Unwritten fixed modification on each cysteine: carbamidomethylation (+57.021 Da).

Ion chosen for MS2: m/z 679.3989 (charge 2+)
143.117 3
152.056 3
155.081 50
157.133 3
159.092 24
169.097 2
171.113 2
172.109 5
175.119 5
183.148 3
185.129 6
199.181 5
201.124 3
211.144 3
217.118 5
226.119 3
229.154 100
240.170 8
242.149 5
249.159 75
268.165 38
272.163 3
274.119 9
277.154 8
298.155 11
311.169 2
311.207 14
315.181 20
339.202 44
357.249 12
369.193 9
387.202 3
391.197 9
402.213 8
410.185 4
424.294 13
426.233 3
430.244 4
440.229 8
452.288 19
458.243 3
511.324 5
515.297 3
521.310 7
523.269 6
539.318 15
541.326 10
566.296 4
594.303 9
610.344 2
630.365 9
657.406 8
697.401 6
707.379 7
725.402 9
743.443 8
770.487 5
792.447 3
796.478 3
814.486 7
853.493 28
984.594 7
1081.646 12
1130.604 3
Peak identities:
229.154: y2+
357.249: y3+
630.365: y5+
743.443: y6+
814.486: y7+
984.594: y9+
1081.646: y10+
541.326: y10++
277.154: b2+
211.144: y2-H2O+
796.478: y7-H2O+
249.159: a2+
242.149: internal GLA
268.165: internal IPG
272.163: internal ALS
339.202: internal PGLA
369.193: internal LSW-H2O
387.202: internal LSW
402.213: internal SWK
452.288: internal PGLAL
458.243: internal ALSW
515.297: internal LSWK
539.318: internal PGLALS
159.092: immonium W
Interpretation: YIPGLALSWKPL (prob. 0.99)
Modifications: none
Formula: C68H104N14O15
Theoretical neutral mass: 1356.7806 Da
Intensity explained: 58%
Backbone bonds with an ion: 7 of 11
Source protein: Extracellular solute-binding, family 5 ABC-type transporter protein (Rmet_2496, Q1LKF3)
Organism: Cupriavidus metallidurans
Observed mass: 1356.783 Da
Residues the ladder does not order: Y1-I2, G4-L5, S8-W9, P11-L12

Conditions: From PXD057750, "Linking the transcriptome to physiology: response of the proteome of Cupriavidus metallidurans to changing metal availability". This sample is of Cupriavidus metallidurans CH34 origin. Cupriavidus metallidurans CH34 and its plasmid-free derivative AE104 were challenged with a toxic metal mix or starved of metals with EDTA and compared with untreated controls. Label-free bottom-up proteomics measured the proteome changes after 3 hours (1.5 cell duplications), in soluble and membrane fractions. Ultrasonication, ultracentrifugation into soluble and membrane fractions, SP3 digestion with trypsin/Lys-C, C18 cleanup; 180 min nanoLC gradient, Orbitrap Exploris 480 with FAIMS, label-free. The sample: medium: Tris-buffered mineral salt medium with sodium gluconate. Protease for the digest: trypsin. The instrument in this experiment was Orbitrap Exploris 480; ions were fragmented by HCD.